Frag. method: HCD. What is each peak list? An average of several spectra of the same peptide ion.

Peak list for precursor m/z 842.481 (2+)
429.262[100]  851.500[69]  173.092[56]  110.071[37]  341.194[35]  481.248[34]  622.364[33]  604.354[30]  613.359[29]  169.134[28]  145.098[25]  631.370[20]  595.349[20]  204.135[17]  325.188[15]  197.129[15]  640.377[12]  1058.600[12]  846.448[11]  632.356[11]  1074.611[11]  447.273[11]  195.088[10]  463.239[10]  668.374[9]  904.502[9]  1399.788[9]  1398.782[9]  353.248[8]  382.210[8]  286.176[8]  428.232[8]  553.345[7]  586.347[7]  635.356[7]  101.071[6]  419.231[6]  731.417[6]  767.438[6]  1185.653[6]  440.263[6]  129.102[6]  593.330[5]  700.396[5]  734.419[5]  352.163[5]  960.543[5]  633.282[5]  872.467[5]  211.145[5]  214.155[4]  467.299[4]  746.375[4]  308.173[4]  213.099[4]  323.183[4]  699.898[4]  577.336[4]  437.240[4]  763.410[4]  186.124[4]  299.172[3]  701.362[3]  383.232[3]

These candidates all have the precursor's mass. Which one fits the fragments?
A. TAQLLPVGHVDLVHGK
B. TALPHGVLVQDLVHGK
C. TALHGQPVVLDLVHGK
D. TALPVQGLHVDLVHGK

Answer: D

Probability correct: 99%
Fragment ions:
b2 173.092
imm(H) 110.071
y3 341.194
a2 145.098
y2 204.135
PVQ internal 325.188
PVQGLH internal 632.356
y10 1074.611
y6 668.374
y8 904.502
y13 M+1 1399.788
y13 1398.782
PVQG internal 382.210
b3 286.176
y5 553.345
imm(Q) 101.071
y7 767.438
y4 440.263
y1-H2O 129.102
b6-NH3 593.330
y13^2 M+1 700.396
HVD internal 352.163
GLH internal 308.173
y3-H2O 323.183
y13^2 699.898
y2-H2O 186.124
QGL internal 299.172
b4 383.232